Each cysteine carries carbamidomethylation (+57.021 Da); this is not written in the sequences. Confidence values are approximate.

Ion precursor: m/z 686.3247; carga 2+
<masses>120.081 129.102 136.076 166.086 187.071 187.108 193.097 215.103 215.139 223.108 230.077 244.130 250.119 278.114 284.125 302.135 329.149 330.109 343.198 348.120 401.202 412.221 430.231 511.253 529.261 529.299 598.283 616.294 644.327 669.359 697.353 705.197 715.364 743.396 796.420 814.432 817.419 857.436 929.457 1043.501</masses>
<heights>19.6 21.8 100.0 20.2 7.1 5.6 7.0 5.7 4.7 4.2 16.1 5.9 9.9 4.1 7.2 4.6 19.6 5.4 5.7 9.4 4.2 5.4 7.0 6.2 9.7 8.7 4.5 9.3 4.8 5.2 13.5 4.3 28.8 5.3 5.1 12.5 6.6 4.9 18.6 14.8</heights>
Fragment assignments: {"120.081": "immonium F", "136.076": "immonium Y", "166.086": "y1", "187.071": "b2", "187.108": "internal SV", "215.103": "internal DV", "230.077": "internal DN", "244.130": "internal KD", "250.119": "internal NY-CO", "278.114": "internal NY", "284.125": "internal DSV-H2O", "302.135": "internal DSV", "329.149": "y2", "343.198": "internal DVK", "401.202": "internal DSVV", "430.231": "internal VKDS", "511.253": "b5-H2O", "529.261": "b5", "598.283": "b6-H2O", "616.294": "b6", "697.353": "b7-H2O", "715.364": "b7", "796.420": "b8-H2O", "814.432": "b8", "929.457": "b9", "1043.501": "b10"}
Rank 1: ADVKDSVVDNYF, 99%
Elemental formula: C61H90N14O22
Calculated mass: 1370.6354 Da
Source protein: 3-hydroxyisobutyryl-CoA hydrolase, mitochondrial (hach-1, Q19278)
Observed mass: 1370.635 Da

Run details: Taxonomy: Caenorhabditis elegans. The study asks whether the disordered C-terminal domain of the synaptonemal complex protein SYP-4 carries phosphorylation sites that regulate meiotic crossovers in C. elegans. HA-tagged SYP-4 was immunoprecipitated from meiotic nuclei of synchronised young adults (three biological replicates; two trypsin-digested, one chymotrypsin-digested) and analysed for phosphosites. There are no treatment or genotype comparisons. Recorded for this sample: strain: syp-4::ha(ie29); gfp::cosa-1(meIs8); genotype: HA-tagged SYP-4, GFP-tagged COSA-1; material: meiotic nuclei from germline; time: young adult (48 hours after L1); medium: peptone-enriched nematode growth medium with E. coli OP50; treatment: bait: anti-HA antibody (SYP-4::HA); extract: anti-HA immunoprecipitation, in-gel digestion. The peptides result from digestion with chymotrypsin.